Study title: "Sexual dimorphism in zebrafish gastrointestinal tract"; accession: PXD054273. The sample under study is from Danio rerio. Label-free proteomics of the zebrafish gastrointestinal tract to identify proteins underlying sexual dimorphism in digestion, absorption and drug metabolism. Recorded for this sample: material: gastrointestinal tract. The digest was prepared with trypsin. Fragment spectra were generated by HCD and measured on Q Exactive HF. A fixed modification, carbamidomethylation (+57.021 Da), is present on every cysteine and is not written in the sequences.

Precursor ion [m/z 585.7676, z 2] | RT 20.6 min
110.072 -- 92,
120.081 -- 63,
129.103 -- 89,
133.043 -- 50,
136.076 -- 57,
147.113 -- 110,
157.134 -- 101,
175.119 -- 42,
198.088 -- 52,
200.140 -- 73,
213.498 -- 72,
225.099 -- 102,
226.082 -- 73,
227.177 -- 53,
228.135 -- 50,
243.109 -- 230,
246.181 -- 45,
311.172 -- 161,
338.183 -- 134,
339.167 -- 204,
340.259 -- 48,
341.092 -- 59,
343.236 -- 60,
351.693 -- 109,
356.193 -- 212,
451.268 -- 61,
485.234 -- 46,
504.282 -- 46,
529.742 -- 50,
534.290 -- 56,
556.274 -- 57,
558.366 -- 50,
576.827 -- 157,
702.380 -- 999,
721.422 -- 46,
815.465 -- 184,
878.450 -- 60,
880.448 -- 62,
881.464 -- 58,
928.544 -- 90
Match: ECCYAVAAVK (90%)
Explained intensity: 12%; Backbone bonds with an ion: 5 of 9; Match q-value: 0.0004; Source protein: Serotransferrin (tfa, B8JL43); Observed mass: 1169.521 Da
Assignments: y1 at 147.113 | y1-H2O at 129.103 | y8 at 881.464 | imm Y at 136.076 | y6 at 558.366 | imm C(cam) at 133.043 | y7 at 721.422 | y2 at 246.181